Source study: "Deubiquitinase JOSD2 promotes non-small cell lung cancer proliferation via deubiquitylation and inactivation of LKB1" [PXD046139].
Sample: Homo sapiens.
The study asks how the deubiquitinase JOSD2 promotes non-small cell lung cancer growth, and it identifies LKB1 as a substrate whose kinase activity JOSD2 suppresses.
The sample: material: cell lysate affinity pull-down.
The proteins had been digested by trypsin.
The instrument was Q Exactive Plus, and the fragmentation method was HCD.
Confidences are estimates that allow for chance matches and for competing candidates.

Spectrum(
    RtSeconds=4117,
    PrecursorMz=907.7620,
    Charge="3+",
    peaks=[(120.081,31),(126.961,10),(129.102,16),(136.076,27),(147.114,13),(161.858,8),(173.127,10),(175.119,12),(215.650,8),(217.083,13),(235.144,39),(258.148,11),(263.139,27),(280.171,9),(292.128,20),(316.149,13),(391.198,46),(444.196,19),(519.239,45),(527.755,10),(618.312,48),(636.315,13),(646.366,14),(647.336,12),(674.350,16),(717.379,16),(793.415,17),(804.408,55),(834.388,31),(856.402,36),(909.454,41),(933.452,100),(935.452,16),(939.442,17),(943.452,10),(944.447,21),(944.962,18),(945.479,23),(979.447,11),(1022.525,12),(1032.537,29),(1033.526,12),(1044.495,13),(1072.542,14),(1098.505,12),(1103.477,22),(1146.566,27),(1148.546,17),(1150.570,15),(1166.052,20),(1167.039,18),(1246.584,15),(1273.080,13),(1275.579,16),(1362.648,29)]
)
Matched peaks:
933.452,y8
804.408,y7
618.312,y5
391.198,b3
519.239,y4
235.144,a2
834.388,b7
1362.648,y12
1032.537,y9
136.076,Imm-Y
263.139,b2
1146.566,y10
944.447,y17 2+
1166.052,y21 2+
292.128,YQ internal
129.102,y1-H2O
935.452,y17-H2O 2+
717.379,y6
674.350,b6
1246.584,b11
316.149,LSD internal
147.114,y1
217.083,SE internal
258.148,y2-H2O
Proposed peptide: VYQPVSC(+57.02)PLSDLSENVESVVNEEK, fairly confident
Calculated mass: 2720.2851 Da
Mass error: -7.7 ppm
Protein: Protein SCAF11 (SCAF11, Q99590)
Position in protein: 560-583
Protein's organism: Homo sapiens
Measured neutral mass: 2720.264 Da
Stretches of unproven order: V1-Y2, P4-S6, P8-D11, S13-E14, N21-E23